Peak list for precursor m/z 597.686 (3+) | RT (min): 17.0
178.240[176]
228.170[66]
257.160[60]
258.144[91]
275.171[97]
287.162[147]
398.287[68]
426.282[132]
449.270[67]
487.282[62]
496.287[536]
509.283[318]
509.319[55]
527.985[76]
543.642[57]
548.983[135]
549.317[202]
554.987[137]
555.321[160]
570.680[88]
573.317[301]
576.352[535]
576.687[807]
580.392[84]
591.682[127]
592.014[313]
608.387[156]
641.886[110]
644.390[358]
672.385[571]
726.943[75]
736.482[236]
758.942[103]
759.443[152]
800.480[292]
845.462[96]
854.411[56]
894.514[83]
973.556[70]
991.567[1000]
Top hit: RGLVM(+15.99)VKPGSIKPHQK
P(correct): 0.90
PTMs: oxidation on M5
Protein's organism: Homo sapiens
What each peak is:
  991.567 y9
  576.687 prec-CH4SO^3+ isotope
  672.385 b6
  496.287 y9^2+
  576.352 prec-CH4SO^3+
  644.390 a6
  509.283 y4
  592.014 prec-NH3^3+
  573.317 b5
  800.480 b7
  736.482 b7-CH4SO
  608.387 b6-CH4SO
  759.443 b14^2+ isotope
  287.162 b5^2+
  426.282 b4
  591.682 prec-H2O^3+
  641.886 b12^2+
  758.942 b14^2+
  275.171 y2
  258.144 y2-NH3
  894.514 y8
  973.556 y9-H2O
  398.287 a4
  449.270 b8^2+
  228.170 int(VK)
  487.282 y9-H2O^2+
  257.160 y2-H2O
  509.319 b5-CH4SO

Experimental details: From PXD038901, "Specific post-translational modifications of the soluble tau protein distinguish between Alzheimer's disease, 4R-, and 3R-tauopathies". Derived from Homo sapiens. Conditions of this sample: material: post mortem brain cortex. The enzyme used for digestion was trypsin. The spectra come from Orbitrap Fusion Lumos, and fragmentation was by HCD.